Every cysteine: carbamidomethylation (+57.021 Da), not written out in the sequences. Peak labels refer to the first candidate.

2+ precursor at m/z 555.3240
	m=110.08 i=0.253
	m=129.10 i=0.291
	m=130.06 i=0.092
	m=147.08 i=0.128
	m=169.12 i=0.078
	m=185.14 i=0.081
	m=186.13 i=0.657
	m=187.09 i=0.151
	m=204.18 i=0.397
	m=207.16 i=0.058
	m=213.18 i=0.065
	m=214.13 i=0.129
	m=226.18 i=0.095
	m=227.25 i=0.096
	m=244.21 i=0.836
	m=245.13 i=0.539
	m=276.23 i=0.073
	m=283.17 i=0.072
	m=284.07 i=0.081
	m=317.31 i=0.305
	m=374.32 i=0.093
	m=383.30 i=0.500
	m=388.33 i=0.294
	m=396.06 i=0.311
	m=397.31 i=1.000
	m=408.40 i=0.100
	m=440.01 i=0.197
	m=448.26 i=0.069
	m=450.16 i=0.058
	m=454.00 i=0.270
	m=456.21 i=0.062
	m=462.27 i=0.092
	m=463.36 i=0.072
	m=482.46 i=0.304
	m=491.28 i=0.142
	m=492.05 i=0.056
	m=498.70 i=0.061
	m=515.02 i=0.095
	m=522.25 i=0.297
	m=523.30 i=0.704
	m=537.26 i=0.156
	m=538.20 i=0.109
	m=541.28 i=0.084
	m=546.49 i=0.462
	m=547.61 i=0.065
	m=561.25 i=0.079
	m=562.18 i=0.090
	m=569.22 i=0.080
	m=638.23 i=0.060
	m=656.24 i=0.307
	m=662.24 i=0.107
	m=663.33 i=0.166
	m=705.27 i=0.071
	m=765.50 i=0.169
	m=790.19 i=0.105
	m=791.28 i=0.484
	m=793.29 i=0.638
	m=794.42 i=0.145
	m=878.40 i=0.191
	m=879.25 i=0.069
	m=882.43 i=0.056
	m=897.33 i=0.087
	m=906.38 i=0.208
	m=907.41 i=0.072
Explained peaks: 110.08 [H immonium], 129.10 [y1-H2O], 147.08 [y1], 186.13 [y2-H2O], 204.18 [y2], 317.31 [y3], 397.31 [b7²⁺], 454.00 [y4 or b8²⁺], 456.21 [b4], 482.46 [b9²⁺], 541.28 [y5], 546.49 [prec-H2O²⁺], 569.22 [b5], 638.23 [b6-H2O], 656.24 [b6], 793.29 [b7], 794.42 [b7 13C], 882.43 [y8], 906.38 [b8], 907.41 [b8 13C]
Matches:
  AREVISHIGK (very strong, 99%)
Modifications: none
Elemental formula: C48H84N16O14
Calculated monoisotopic mass: 1108.6353 Da
Error: -1.7 ppm
Share of listed intensity explained: 43%
Backbone bonds with an ion: 7 of 9
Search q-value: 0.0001
From protein: Syntaxin-18 (STX18, Q9P2W9)
Protein's organism: Homo sapiens
Precursor neutral mass: 1108.633 Da
Residues whose order the peaks leave open: A1-R2, E3-V4

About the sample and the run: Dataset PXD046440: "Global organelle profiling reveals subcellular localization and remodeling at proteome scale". Species in the dataset: Homo sapiens and Human coronavirus OC43. The sample: strain: HEK293; material: cells. The sample was digested using trypsin. The fragmentation method was HCD, and the measurements were made on Orbitrap Fusion Lumos. Low-resolution MS/MS; allow 0.5 m/z on fragment masses.